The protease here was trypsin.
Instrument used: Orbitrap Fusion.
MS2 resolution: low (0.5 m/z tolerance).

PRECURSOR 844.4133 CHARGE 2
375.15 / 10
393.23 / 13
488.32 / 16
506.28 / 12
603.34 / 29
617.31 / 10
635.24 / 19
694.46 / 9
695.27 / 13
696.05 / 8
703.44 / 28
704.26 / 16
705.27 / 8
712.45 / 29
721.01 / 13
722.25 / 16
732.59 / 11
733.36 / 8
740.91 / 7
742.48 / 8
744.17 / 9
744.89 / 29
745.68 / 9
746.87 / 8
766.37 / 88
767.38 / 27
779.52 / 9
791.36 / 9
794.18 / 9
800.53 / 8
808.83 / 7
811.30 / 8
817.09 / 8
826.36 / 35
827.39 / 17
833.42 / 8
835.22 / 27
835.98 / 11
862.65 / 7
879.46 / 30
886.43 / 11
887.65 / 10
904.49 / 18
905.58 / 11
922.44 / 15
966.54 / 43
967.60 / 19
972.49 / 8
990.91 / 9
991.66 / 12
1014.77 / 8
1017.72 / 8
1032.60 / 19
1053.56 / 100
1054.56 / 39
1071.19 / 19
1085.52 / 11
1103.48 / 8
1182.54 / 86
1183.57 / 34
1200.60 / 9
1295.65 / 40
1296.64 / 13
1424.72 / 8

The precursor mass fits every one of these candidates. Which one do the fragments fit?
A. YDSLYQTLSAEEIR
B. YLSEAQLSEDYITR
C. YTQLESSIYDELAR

Candidate C, YTQLESSIYDELAR. Count of matched b and y ions: 5 for A, 0 for B and 16 for C.

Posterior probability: 99%
Identified fragments:
mz,ion
375.15,b3-H2O
393.23,b3
488.32,y4
506.28,b4
603.34,y5
617.31,b5-H2O
635.24,b5
712.45,y12 2+
722.25,b6
766.37,y6
767.38,y6 isotope
791.36,b7-H2O
879.46,y7
904.49,b8-H2O
905.58,b8-H2O isotope
922.44,b8
966.54,y8
967.60,y8 isotope
1053.56,y9
1054.56,y9 isotope
1085.52,b9
1182.54,y10
1183.57,y10 isotope
1200.60,b10
1295.65,y11
1296.64,y11 isotope
1424.72,b12-H2O